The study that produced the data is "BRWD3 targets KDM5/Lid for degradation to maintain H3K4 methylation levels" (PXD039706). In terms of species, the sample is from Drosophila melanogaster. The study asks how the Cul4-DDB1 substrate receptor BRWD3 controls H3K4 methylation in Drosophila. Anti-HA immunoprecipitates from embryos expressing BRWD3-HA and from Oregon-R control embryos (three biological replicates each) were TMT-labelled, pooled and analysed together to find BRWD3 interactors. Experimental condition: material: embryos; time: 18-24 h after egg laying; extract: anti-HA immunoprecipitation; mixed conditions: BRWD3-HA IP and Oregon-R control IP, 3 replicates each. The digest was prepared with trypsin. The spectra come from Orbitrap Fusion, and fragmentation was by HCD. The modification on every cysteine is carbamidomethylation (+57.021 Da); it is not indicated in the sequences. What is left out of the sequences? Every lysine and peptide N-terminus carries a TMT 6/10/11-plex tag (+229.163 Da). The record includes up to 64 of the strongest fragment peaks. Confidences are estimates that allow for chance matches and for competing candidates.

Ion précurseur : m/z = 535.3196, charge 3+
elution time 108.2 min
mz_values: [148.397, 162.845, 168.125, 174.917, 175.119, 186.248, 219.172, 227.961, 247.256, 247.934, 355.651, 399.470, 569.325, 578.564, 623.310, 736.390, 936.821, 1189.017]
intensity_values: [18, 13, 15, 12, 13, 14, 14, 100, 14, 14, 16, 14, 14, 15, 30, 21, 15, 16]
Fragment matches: 623.31 = b3+; 736.39 = b4+; 175.12 = y1+
Proposed sequence: MDFILSILPAVR
Confidence: strong, 90%
Other candidates: none close
Chemical formula: C72[13C]4H127N16[15N]O18S | Calculated monoisotopic mass: 1602.9370 Da | Precursor mass error: -0.0 ppm | Intensity explained: 17% | Observed mass: 1602.937 Da